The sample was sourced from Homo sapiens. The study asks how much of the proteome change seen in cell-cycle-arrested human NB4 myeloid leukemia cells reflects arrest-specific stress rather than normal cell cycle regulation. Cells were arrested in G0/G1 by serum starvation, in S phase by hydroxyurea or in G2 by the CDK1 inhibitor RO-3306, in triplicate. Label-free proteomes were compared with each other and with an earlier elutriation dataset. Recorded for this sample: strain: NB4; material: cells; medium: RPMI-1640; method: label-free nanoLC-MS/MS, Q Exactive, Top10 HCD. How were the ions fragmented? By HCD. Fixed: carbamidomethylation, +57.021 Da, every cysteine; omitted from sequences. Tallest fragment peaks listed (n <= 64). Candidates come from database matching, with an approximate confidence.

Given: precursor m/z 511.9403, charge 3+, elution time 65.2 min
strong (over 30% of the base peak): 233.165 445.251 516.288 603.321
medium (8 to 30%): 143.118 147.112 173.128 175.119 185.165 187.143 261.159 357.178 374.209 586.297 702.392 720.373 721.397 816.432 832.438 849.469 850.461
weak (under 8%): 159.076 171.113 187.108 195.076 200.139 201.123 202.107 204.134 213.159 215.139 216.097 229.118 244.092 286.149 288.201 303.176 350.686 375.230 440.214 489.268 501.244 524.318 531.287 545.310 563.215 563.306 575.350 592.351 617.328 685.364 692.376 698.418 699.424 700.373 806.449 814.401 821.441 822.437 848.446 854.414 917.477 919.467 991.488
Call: FILDQTNVSAAAQR, probability 99%
Modified residues: none
Molecular formula: C66H108N20O22
Calculated monoisotopic mass: 1532.7947 Da
Mass error: +2.8 ppm
Intensity explained: 59%
Cleavages seen: 10 of 13
From protein: Heterogeneous nuclear ribonucleoprotein U (HNRNPU, Q00839)
Protein's organism: Homo sapiens
Measured neutral mass: 1532.799 Da
Residues whose order the peaks leave open: F1-I2, L3-D4
Peak annotations: 175.12 (y1+), 303.18 (y2+), 445.25 (y4+), 516.29 (y5+), 603.32 (y6+), 702.39 (y7+), 816.43 (y8+), 917.48 (y9+), 261.16 (b2+), 489.27 (b4+), 617.33 (b5+), 286.15 (y2-NH3+), 586.30 (y6-NH3+), 685.36 (y7-NH3+), 814.40 (b7-H2O+), 233.17 (a2+), 159.08 (int SA), 187.11 (int VS), 201.12 (int LD-CO), 216.10 (int TN), 229.12 (int LD), 244.09 (int DQ), 357.18 (int LDQ)